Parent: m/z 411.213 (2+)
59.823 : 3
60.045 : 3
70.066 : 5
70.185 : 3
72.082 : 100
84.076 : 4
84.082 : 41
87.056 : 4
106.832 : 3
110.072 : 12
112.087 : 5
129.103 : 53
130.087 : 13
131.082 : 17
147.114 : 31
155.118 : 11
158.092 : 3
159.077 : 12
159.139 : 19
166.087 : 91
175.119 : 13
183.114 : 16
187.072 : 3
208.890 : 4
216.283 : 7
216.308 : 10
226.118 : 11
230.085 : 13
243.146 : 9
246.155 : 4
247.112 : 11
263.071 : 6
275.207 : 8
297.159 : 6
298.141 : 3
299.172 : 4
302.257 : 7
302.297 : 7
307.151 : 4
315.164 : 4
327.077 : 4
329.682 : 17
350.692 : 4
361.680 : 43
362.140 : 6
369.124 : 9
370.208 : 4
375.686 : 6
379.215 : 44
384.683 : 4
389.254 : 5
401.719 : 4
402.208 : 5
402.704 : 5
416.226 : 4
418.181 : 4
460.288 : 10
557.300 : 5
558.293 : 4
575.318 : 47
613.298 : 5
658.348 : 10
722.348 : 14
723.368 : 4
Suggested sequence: VM(ox)DANKK (0.99)
Chemical formula: C33H60N10O12S
Intensity explained: 57%
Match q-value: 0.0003
Protein match: carbonic anhydrase (Esi_0368_0022, D8LLJ1)
Taxon: Ectocarpus siliculosus
Residues whose order the peaks leave open: none
Assigned peaks:
  72.082 Imm-V
  129.103 y1-H2O
  575.318 y5
  379.215 prec-CH4SO(2+)
  361.680 y6(2+)
  84.082 Imm-K-NH3
  147.114 y1
  329.682 y6-CH4SO(2+)
  183.114 b2-CH4SO
  722.348 y6
  130.087 y1-NH3
  247.112 b2
  460.288 y4
  275.207 y2
  362.140 b3
  402.208 prec-H2O(2+)
  402.704 prec-NH3(2+)
  389.254 y3
  87.056 Imm-N
  558.293 y5-NH3
  298.141 b3-CH4SO

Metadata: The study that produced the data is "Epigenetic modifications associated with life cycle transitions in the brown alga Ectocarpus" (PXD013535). Species sampled: Ectocarpus siliculosus. Peptides were generated by digestion with trypsin. Mass spectrometer Q Exactive HF-X, fragmentation HCD.